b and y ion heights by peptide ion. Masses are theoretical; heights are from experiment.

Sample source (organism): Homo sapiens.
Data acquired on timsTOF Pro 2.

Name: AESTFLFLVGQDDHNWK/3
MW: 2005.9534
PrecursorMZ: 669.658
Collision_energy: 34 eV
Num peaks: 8
350.164 100 y5 2+
584.294 84 y4
814.348 52 y6
942.406 47 y7
999.428 38 y8
1098.496 87 y9
1358.649 51 y11
1471.733 40 y12

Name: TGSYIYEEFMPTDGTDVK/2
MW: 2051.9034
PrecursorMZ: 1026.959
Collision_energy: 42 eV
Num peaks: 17
246.108 59 b3
246.181 82 y2
519.277 9 y5
522.256 56 b5
634.304 46 y6
685.319 64 b6
814.362 78 b7
832.405 100 y8
943.404 19 b8
963.445 39 y9
1090.473 32 b9
1110.514 99 y10
1221.513 42 b10
1239.556 18 y11
1368.599 50 y12
1419.614 11 b12
1531.662 20 y13

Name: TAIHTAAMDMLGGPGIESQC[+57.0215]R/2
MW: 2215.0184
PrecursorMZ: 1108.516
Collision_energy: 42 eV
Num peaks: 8
524.283 49 b5
679.283 94 y5
1003.463 100 y9
1043.465 15 b10
1060.484 30 y10
1173.568 13 y11
1213.570 15 b12
1419.635 87 y13

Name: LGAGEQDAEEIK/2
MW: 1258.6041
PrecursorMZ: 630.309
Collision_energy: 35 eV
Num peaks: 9
299.171 82 b4
428.214 79 b5
518.282 65 y4
671.299 94 b7
704.346 100 y6
832.405 78 y7
961.447 79 y8
1018.469 67 y9
1146.527 58 y11

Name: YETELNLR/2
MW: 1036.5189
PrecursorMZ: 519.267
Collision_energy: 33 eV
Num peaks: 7
288.203 34 y2
293.113 53 b2
402.246 100 y3
515.330 39 y4
644.373 94 y5
745.420 79 y6
874.463 67 y7

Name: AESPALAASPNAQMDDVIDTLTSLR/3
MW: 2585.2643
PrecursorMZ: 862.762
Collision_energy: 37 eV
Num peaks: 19
345.711 100 y6 2+
385.172 51 b4
456.209 93 b5
569.293 69 b6
589.367 54 y5
624.328 69 y11 2+
640.330 67 b7
690.414 68 y6
711.367 78 b8
805.441 68 y7
894.943 49 y16 2+
895.452 51 b10
918.525 76 y8
938.459 55 y17 2+
1017.594 54 y9
1132.621 24 y10
1208.591 25 b13
1247.648 58 y11
1378.688 58 y12

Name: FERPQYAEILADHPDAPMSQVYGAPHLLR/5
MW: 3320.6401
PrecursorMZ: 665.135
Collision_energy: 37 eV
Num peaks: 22
269.677 24 y4 2+
401.287 49 y3
433.219 28 b3
513.298 24 y9 2+
530.272 40 b4
538.346 32 y4
635.399 35 y5
658.331 45 b5
706.436 28 y6
763.457 100 y7
785.886 60 b13 2+
821.394 36 b6
834.412 36 b14 2+
891.926 27 b15 2+
892.431 26 b7
926.521 29 y8
927.444 44 b16 2+
1021.474 25 b8
1025.589 37 y9
1041.491 18 b18 2+
1134.558 24 b9
1570.765 25 b13

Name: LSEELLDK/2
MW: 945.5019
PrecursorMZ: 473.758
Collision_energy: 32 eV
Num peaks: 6
375.224 100 y3
459.209 64 b4
488.308 83 y4
617.350 63 y5
746.393 44 y6
833.425 59 y7

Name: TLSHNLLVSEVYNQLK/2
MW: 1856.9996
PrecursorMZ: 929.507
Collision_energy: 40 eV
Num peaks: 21
388.255 16 y3
439.230 50 b4
502.298 24 y4
553.273 68 b5
665.362 59 y5
666.357 72 b6
764.430 38 y6
779.441 28 b7
878.509 43 b8
893.473 39 y7
980.505 41 y8
1079.573 39 y9
1094.584 49 b10
1192.657 41 y10
1193.652 38 b11
1305.741 10 y11
1356.716 28 b12
1419.784 100 y12
1470.759 35 b13
1556.843 33 y13
1598.817 16 b14

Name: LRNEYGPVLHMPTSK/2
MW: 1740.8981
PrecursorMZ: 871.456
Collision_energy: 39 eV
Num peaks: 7
432.245 80 y4
513.278 40 b4
700.345 68 y6
813.429 37 y7
1042.568 67 b9
1179.627 63 b10
1310.667 100 b11

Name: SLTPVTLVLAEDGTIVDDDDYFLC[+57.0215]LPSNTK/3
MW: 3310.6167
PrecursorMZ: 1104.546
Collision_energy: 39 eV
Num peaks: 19
546.288 100 y5
599.340 61 b6
659.372 31 y6
712.424 43 b7
736.840 52 y12 2+
811.492 45 b8
819.403 34 y7
924.576 23 b9
932.487 16 y8
957.943 26 y16 2+
995.614 55 b10
1036.978 53 y18 2+
1079.555 50 y9
1094.491 52 y19 2+
1124.656 8 b11
1194.531 65 y21 2+
1251.073 31 y22 2+
1296.705 15 b13
1300.607 25 y23 2+

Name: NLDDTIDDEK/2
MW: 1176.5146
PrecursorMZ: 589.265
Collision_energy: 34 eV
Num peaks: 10
276.155 53 y2
343.161 26 b3
391.182 54 y3
506.209 62 y4
559.236 4 b5
619.293 30 y5
720.341 27 y6
835.368 57 y7
950.395 100 y8
1063.479 30 y9

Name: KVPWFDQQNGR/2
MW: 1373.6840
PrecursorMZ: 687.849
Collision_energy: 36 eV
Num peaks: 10
228.171 42 b2
346.183 32 y3
474.242 57 y4
602.300 61 y5
717.327 52 y6
773.398 27 b6
864.396 100 y7
1050.475 66 y8
1147.528 45 y9
1246.596 17 y10